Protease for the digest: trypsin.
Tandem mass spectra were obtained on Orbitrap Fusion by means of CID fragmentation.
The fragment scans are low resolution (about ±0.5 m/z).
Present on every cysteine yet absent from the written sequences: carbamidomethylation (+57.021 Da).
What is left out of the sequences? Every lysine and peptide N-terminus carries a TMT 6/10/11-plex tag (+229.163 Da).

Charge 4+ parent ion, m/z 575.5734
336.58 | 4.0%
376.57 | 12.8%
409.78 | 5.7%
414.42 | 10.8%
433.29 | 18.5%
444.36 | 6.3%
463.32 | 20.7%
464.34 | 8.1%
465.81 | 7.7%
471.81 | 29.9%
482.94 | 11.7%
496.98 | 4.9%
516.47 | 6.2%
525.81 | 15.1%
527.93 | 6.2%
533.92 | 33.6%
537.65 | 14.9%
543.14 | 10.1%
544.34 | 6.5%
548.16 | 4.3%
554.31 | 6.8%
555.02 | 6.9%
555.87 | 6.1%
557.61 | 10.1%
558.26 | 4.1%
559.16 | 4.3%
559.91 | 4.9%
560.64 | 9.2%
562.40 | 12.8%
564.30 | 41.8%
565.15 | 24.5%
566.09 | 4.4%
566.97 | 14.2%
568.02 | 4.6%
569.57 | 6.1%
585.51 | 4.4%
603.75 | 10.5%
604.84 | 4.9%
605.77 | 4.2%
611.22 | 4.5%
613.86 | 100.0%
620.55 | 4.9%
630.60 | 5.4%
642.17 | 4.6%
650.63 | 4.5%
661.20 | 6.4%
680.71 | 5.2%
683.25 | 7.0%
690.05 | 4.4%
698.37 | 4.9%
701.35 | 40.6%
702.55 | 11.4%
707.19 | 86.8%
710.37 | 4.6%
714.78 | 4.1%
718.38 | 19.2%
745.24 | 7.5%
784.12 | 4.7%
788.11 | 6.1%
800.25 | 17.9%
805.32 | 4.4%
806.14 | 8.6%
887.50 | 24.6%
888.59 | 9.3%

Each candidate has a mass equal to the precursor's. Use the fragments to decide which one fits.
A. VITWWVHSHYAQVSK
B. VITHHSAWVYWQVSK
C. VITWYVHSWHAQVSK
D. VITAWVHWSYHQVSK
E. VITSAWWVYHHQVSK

Candidate E: VITSAWWVYHHQVSK.

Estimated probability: 99%
Peak labels: [(414.42, "a_2 or y_5 2+"), (463.32, "y_2"), (464.34, "y_2 isotope"), (471.81, "y_9 3+"), (482.94, "y_6 2+"), (533.92, "y_10 3+"), (537.65, "b_7 2+ or b_11 3+"), (557.61, "y_11 3+"), (562.40, "y_3"), (564.30, "y_7 2+"), (613.86, "y_8 2+"), (701.35, "b_5"), (707.19, "y_9 2+"), (800.25, "y_10 2+"), (887.50, "b_6"), (888.59, "b_6 isotope")]